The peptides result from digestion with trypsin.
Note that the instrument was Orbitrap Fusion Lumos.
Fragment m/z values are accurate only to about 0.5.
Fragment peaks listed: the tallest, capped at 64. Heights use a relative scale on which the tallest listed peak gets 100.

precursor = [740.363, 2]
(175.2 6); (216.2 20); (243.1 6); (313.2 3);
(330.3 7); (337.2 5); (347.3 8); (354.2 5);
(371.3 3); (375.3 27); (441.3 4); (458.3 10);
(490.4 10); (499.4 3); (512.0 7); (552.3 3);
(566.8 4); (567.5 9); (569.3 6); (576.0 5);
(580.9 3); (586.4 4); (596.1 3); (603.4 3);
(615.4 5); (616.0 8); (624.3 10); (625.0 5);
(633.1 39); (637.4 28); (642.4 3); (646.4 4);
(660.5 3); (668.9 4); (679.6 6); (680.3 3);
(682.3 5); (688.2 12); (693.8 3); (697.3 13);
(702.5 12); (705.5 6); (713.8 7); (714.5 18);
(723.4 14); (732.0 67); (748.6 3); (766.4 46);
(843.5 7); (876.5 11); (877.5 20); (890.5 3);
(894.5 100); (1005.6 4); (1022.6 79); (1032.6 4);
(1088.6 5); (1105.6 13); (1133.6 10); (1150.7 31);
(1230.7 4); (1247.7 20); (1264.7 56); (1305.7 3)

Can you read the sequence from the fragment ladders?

Neutral precursor mass: 1478.711 Da, from m/z 740.363 at charge 2+.

y ladder, read from the C-terminal end, beginning with water plus a proton (19.018):
y1 175.2: +156.2 = R
y3 375.3: +200.1 = a gap that may be A + E, or L/I + S, or T + V (this step gives no order)
y4 490.4: +115.1 = D
y5 637.4: +147.0 = F
y6 766.4: +129.0 = E
y7 894.5: +128.1 = K/Q
y8 1022.6: +128.1 = K/Q
y9 1150.7: +128.1 = K/Q
y10 1264.7: +114.0 = N
Whole peptide (MH+) minus the last y ion: 215.0 = a gap that may be K/Q + S, or N + T (this step gives no order)

b ions: N-terminus first, starting mass one proton (1.007):
b2 216.2: +215.2 = a gap that may be K/Q + S, or N + T (this step gives no order)
b3 330.3: +114.1 = N
b4 458.3: +128.0 = K/Q
b5 586.4: +128.1 = K/Q
b6 714.5: +128.1 = K/Q
b7 843.5: +129.0 = E
b9 1105.6: +262.1 = a gap that may be D + F, or D + M(+15.99), or M + M, or V + Y (this step gives no order)
b11 1305.7: +200.1 = a gap that may be A + E, or L/I + S, or T + V (this step gives no order)
Taking water and the last b ion from MH+ leaves 156.0 = R

Reading, N- to C-terminus: (215.2 Da)N(K/Q)(K/Q)(K/Q)EFD(200.1 Da)R (unresolved stretches are given as masses).

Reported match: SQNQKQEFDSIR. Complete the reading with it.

SQ accounts for the 215.2 gap (calc. 215.091).
SI accounts for the 200.1 gap (calc. 200.116).
Peptide mass: 1478.711 Da (calculated).

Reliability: 99%
Matched peaks: 175.2 -> y1, 216.2 -> b2, 313.2 -> b3-NH3, 330.3 -> b3, 375.3 -> y3, 441.3 -> b4-NH3, 458.3 -> b4, 490.4 -> y4, 512.0 -> y8++, 569.3 -> b5-NH3, 576.0 -> y9++, 586.4 -> b5, 633.1 -> y10++, 637.4 -> y5, 688.2 -> y11-H2O++, 697.3 -> y11++ or b6-NH3, 714.5 -> b6, 748.6 -> y6-H2O, 766.4 -> y6, 843.5 -> b7, 876.5 -> y7-H2O, 877.5 -> y7-NH3, 894.5 -> y7, 1005.6 -> y8-NH3, 1022.6 -> y8, 1088.6 -> b9-NH3, 1105.6 -> b9, 1133.6 -> y9-NH3, 1150.7 -> y9, 1247.7 -> y10-NH3, 1264.7 -> y10, 1305.7 -> b11